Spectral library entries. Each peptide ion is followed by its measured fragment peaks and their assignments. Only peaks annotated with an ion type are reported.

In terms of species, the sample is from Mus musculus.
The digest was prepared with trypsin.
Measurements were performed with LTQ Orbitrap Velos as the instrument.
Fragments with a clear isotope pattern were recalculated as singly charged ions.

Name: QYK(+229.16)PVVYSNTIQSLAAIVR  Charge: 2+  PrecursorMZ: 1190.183
(136.08,4) <Imm-Y>
(169.13,4) <int PV-CO>
(175.12,27) <y1>
(197.13,5) <int PV>
(230.17,93) <intact tag>
(257.16,5) <y2-NH3>
(264.13,5) <a2>
(272.16,2) <int SLA>
(274.19,4) <y2>
(296.20,5) <int PVV>
(343.20,3) <int TIQ>
(458.31,3) <y4>
(521.33,5) <int YK(+229.16)>
(529.35,5) <y5>
(621.39,26) <a3>
(631.37,3) <b3-H2O>
(632.36,9) <b3-NH3>
(642.43,3) <y6>
(649.39,54) <b3>
(696.88,4) <b10-NH3++>
(729.48,4) <y7>
(828.49,6) <b5-NH3>
(845.51,8) <b5>
(927.54,5) <b6-NH3>
(944.58,11) <b6>
(1071.67,3) <y10>
(1107.63,3) <b7>
(1126.15,3) <y18++>
(1185.70,3) <y11>
(1194.69,2) <b8>
(1272.73,10) <y12>
(1418.77,3) <y13-NH3>
(1435.79,34) <y13>
(1534.87,11) <y14>
(1633.92,6) <y15>
(1730.98,100) <y16>
(2088.24,11) <y17>
(2379.36,20) <parent>
Confidence in the match: very high

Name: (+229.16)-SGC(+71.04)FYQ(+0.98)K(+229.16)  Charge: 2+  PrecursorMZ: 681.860
(120.08,4) <Imm-F>
(136.08,3) <Imm-Y>
(230.17,100) <intact tag>
(289.21,9) <a1>
(317.20,15) <b1>
(374.22,12) <b2>
(376.28,30) <y1>
(505.32,18) <y2>
(520.28,23) <a3>
(548.27,29) <b3>
(667.34,17) <a4>
(668.39,13) <y3>
(672.86,3) <parent-H2O++>
(695.34,20) <b4>
(815.46,10) <y4>
(830.40,13) <a5>
(858.40,14) <b5>
(987.44,19) <b6>
(1046.52,9) <y6>
(1362.71,75) <parent>
Confidence in the match: very high

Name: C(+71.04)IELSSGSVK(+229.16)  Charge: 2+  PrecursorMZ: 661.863
(102.06,2) <Imm-E>
(147.06,19) <a1>
(215.14,6) <int IE-CO>
(230.17,11) <intact tag>
(243.13,6) <int IE>
(260.15,100) <a2>
(288.14,33) <b2>
(376.28,24) <y1>
(389.19,3) <a3>
(417.18,31) <b3>
(475.35,8) <y2>
(530.27,1) <b4>
(562.38,8) <y3>
(619.40,20) <y4>
(706.44,29) <y5>
(775.47,2) <y6-H2O>
(793.47,48) <y6>
(906.55,21) <y7>
(1017.59,5) <y8-H2O>
(1035.60,25) <y8>
Confidence in the match: very high